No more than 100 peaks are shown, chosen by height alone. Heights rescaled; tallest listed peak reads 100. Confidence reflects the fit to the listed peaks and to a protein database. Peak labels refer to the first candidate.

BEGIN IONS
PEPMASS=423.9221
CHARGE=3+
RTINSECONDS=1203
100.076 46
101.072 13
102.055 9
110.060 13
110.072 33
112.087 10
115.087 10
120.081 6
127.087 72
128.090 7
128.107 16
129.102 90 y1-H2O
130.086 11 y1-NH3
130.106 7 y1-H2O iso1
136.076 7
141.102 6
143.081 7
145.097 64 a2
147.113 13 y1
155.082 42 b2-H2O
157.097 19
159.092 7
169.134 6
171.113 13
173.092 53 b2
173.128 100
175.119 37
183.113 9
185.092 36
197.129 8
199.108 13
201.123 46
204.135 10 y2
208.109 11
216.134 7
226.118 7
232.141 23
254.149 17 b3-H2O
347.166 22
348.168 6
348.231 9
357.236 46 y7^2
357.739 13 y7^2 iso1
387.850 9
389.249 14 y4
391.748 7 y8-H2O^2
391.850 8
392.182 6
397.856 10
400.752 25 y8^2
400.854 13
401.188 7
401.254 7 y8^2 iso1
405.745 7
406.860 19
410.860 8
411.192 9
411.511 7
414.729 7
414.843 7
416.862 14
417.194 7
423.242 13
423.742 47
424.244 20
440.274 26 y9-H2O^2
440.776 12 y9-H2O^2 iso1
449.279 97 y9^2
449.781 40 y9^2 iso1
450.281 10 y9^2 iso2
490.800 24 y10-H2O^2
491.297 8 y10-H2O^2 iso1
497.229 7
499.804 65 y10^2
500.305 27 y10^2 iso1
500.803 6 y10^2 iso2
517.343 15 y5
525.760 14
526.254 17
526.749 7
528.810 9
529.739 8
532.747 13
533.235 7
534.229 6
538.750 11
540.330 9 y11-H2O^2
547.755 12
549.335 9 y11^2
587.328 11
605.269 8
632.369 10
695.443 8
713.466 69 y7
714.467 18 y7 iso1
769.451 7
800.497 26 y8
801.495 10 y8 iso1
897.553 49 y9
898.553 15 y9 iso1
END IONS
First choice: ATVTPSPVKGKGK [99%]
Formula: C56H100N16O17
Calculated mass: 1268.7452 Da
Matched intensity: 49%
Cleavages seen: 9 of 12
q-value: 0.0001
Source protein: Nuclear ubiquitous casein and cyclin-dependent kinase substrate 1 (NUCKS1, Q9H1E3)
Location: 176-188
Taxon: Homo sapiens
Neutral mass: 1268.744 Da
Residues the ladder does not order: A1-T2, P7-V8, G10-K11

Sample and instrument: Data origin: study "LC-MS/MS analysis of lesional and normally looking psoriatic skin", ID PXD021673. Sample species: Homo sapiens. Conditions of this sample: material: healthy skin; clinical group: healthy volunteer. Proteins were digested with trypsin. Instrument: Q Exactive; fragmentation: HCD.